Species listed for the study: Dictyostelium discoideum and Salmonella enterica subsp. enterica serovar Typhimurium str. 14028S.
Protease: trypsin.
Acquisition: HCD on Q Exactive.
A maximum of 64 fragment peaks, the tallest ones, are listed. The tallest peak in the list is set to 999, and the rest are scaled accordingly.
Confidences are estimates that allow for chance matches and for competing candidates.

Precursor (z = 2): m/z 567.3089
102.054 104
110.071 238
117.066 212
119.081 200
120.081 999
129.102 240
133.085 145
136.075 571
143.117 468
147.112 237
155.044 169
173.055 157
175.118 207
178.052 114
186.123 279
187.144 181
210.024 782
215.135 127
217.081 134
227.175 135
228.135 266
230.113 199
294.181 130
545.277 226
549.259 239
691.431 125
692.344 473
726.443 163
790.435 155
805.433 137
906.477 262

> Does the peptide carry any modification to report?
None.

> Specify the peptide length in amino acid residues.
Number of residues: 9.

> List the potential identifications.
LNTIFWSPR
How sure: 99%

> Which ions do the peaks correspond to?
120.081 Imm-F
175.118 y1
228.135 b2
545.277 y4
692.344 y5
805.433 y6
906.477 y7

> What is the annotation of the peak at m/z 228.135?
The m/z 228.135 peak is b2, meaning the first 2 residues (LN), charge 1+.

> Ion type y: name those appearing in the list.
y1, y4, y5, y6 and y7.